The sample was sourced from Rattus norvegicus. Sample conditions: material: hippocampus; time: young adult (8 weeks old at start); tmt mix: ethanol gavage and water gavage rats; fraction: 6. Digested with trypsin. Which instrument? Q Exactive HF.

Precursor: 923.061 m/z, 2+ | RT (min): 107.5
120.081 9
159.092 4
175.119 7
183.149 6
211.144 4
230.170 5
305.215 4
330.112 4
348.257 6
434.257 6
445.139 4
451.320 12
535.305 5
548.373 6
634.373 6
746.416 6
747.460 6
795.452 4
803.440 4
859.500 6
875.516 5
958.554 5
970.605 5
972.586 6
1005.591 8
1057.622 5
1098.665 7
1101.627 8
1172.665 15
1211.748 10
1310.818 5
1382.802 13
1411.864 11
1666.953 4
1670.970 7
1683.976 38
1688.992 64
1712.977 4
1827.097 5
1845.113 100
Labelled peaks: 175.119 = y1, 305.215 = whole tag, 434.257 = b1, 535.305 = b2, 634.373 = b3, 747.460 = b4, 875.516 = b5, 958.554 = b6-H2O, 970.605 = y8, 1057.622 = b7-H2O, 1098.665 = y9, 1211.748 = y10, 1310.818 = y11, 1411.864 = y12, 1845.113 = p
Candidate sequences: {"(tmtpro)-ETVLQTVLQLIQR": "very high"}
Modified residues: a TMTpro tag on the N-terminus
Elemental formula: C76[13C]7H146N20[15N]2O24
Theoretical neutral mass: 1844.1056 Da
Bonds covered: 6 of 12
Protein: UMP-CMP kinase 2, mitochondrial (Cmpk2, D3ZC63)
Residues: 432-444
Protein's organism: Rattus norvegicus
Measured neutral mass: 1844.107 Da